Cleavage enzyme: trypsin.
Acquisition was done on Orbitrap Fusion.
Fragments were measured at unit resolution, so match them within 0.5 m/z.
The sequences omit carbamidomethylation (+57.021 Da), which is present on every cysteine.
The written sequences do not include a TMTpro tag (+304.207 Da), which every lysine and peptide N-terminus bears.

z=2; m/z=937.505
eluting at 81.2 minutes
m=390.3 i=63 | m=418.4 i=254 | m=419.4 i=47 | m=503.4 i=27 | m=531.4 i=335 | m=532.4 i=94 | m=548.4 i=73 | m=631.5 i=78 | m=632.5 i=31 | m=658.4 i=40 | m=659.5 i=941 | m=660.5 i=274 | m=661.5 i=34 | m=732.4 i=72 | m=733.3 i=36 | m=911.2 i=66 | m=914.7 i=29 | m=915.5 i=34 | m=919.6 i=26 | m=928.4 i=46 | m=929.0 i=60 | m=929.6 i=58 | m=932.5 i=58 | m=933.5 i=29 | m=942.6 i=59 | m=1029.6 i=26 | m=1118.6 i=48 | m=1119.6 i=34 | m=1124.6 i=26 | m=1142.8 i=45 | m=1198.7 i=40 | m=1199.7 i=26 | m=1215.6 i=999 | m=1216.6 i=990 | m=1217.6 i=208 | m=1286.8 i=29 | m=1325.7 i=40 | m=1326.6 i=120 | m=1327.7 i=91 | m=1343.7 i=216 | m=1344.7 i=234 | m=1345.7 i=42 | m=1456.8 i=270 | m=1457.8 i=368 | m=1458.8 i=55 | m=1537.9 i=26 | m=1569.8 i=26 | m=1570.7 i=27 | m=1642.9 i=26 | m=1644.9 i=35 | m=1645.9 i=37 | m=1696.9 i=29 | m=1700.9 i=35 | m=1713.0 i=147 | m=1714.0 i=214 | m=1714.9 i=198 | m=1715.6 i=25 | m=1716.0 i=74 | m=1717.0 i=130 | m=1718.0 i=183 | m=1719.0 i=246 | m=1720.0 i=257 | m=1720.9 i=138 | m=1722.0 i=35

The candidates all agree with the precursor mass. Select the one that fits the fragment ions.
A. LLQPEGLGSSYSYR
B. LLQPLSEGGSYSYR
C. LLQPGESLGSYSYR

Choice C (LLQPGESLGSYSYR). Matched b and y ions by option: 11 for A, 12 for B and 14 for C.

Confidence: 0.99
Identified fragments:
a1 390.3
b1 418.4
b1+i 419.4
a2 503.4
b2 531.4
b2+i 532.4
a3 631.5
b3 659.5
b3+i 660.5
y6 732.4
y6+i 733.3
a6 914.7
y8-NH3 915.5
y8 932.5
y8+i 933.5
b6 942.6
b7 1029.6
y10 1118.6
y10+i 1119.6
b8 1142.8
y11-NH3 1198.7
y11 1215.6
b10 1286.8
y12-H2O 1325.7
y12-NH3 1326.6
y12-NH3+i 1327.7
y12 1343.7
y13 1456.8